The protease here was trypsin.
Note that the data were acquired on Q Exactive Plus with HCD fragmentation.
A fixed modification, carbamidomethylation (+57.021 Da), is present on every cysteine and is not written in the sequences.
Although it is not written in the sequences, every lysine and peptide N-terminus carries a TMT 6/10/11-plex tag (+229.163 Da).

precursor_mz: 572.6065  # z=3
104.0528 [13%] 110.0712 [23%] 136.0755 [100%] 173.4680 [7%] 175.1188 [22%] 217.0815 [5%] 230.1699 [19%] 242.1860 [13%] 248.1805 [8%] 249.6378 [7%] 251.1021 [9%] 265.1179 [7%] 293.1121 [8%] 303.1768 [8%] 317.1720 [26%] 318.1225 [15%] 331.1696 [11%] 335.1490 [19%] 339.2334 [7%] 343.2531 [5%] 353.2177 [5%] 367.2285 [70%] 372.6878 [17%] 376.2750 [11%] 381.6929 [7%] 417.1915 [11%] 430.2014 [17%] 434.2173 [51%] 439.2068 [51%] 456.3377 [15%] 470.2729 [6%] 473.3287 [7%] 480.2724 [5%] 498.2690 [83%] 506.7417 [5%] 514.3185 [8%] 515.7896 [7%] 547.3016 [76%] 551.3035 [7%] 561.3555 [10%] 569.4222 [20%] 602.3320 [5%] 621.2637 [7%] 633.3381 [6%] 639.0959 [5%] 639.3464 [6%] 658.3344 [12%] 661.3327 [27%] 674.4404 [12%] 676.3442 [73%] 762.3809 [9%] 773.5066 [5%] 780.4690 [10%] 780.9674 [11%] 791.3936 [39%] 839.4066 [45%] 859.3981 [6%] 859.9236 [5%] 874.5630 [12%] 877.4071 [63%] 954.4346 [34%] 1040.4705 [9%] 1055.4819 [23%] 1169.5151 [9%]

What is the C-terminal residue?
Arginine (R).

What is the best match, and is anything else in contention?
HMYTDYEIVCR
Confidence: 99%

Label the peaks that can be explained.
{"136.0755": "immonium Y", "498.2690": "b2", "547.3016": "y4", "676.3442": "y5", "367.2285": "b1", "877.4071": "b5", "434.2173": "y3", "439.2068": "b5^2", "839.4066": "y6", "954.4346": "y7", "661.3327": "b3", "1055.4819": "y8", "110.0712": "immonium H", "175.1188": "y1", "335.1490": "y2", "230.1699": "intact tag", "372.6878": "b4-H2O^2", "430.2014": "b5-H2O^2", "318.1225": "y2-NH3", "104.0528": "immonium M", "658.3344": "y5-H2O", "417.1915": "y3-NH3", "331.1696": "b3^2", "1169.5151": "b7", "1040.4705": "b6", "762.3809": "b4", "293.1121": "int. YE", "339.2334": "a1", "249.6378": "b2^2", "265.1179": "int. YT", "381.6929": "b4^2", "470.2729": "a2", "633.3381": "a3", "859.3981": "b5-H2O", "217.0815": "int. TD"}